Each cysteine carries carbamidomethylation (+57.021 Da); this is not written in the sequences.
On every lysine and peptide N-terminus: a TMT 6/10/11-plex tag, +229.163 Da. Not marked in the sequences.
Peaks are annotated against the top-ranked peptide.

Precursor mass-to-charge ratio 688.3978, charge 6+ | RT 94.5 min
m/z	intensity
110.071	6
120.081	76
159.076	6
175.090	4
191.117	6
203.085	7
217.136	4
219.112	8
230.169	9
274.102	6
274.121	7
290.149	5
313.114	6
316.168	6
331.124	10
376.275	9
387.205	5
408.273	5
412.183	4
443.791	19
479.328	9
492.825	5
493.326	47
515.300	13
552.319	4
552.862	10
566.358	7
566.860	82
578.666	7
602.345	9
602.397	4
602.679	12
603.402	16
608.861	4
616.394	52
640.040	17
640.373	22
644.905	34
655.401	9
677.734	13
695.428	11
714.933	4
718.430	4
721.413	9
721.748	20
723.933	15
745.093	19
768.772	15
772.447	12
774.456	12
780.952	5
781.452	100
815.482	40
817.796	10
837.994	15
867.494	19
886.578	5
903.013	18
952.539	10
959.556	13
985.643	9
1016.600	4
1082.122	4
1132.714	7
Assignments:
H immonium: 110.071
F immonium: 120.081
internal-GT: 159.076
internal-AM-CO: 175.090
internal-FA-CO: 191.117
internal-AM: 203.085
internal-FA: 219.112
cleaved tag: 230.169
internal-TGD: 274.102
internal-AAM: 274.121
internal-FAA: 290.149
internal-AML: 316.168
internal-GTGD: 331.124
y1: 376.275
internal-AAML: 387.205
b3^2: 408.273
b4^2: 443.791
b5^2: 493.326
b6^2: 566.860
y10^3: 578.666
y11^3: 602.345
y11^3 M+1: 602.679
y3: 603.402
b7^2: 616.394
y12^3: 640.040
y12^3 M+1: 640.373
b8^2: 644.905
y7^2: 655.401
y13^3: 677.734
b9^2: 695.428
b10-H2O^2: 714.933
y4: 718.430
y14^3: 721.413
y14^3 M+1: 721.748
b10^2: 723.933
y15^3: 745.093
y16^3: 768.772
b11-H2O^2: 772.447
y9^2: 774.456
b11^2: 781.452
y5: 815.482
y17^3: 817.796
b12^2: 837.994
y10^2: 867.494
b4: 886.578
y11^2: 903.013
y6: 952.539
y12^2: 959.556
b5: 985.643
b6: 1132.714
Best hit: KVEAVFVGTGDLFAAMLLAWTHKHPDNLK, 99%
Molecular formula: C181[13C]16H310N42[15N]4O47S
Calculated monoisotopic mass: 4124.3420 Da
Mass error: +0.3 ppm
Cleavages seen: 24 of 28
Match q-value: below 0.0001
Protein match: Pyridoxal kinase (Pdxk, Q8K183)
Location: 225-253
Species: Mus musculus

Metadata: Biological source: Mus musculus. Sample details: strain: C57BL/6N; sex: male and female mixed in TMT set. The protein sample was treated with trypsin for digestion. Run on Orbitrap Exploris 240, fragmented with HCD.